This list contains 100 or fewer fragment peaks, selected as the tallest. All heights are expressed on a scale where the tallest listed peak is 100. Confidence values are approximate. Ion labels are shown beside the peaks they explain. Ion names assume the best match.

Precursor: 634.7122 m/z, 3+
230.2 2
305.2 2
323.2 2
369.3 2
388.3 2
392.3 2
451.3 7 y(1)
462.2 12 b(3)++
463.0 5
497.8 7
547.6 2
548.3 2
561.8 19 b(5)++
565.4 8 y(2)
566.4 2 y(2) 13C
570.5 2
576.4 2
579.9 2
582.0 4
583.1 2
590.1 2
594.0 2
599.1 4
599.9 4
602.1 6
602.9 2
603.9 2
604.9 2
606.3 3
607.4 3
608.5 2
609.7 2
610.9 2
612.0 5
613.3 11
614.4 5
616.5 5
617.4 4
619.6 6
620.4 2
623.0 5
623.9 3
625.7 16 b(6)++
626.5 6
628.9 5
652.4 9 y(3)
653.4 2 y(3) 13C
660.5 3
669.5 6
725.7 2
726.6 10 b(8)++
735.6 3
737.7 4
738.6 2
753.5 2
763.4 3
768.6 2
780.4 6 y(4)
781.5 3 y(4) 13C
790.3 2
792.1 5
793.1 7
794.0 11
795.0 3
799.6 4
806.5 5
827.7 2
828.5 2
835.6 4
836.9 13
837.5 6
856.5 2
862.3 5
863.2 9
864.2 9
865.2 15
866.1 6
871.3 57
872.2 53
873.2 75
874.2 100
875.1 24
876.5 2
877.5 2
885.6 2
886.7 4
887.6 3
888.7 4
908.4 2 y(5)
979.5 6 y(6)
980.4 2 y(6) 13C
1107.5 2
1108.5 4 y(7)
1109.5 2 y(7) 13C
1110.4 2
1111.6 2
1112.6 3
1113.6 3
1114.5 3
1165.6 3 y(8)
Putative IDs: {"(+304.21)-K(+304.21)GEAQQSNK(+304.21)": "99%"}
PTMs: a TMTpro tag on the N-terminus, a TMTpro tag on K1 and a TMTpro tag on K9
Monoisotopic mass: 1901.1152 Da
Protein's organism: Homo sapiens
Residues the ladder does not order: none

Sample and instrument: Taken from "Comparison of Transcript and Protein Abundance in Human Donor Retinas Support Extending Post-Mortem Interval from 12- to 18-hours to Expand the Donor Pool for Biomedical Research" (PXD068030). The specimen is from Homo sapiens. Experimental condition: material: retina (macular punch inferior to fovea); mixed in multiplex: post-mortem interval 12 h and 18 h, 7 donors; fraction: high pH fraction 23% acetonitrile. Proteins were proteolysed with trypsin. Fragmentation by CID; spectra measured on Orbitrap Eclipse. Fragment m/z values are accurate only to about 0.5.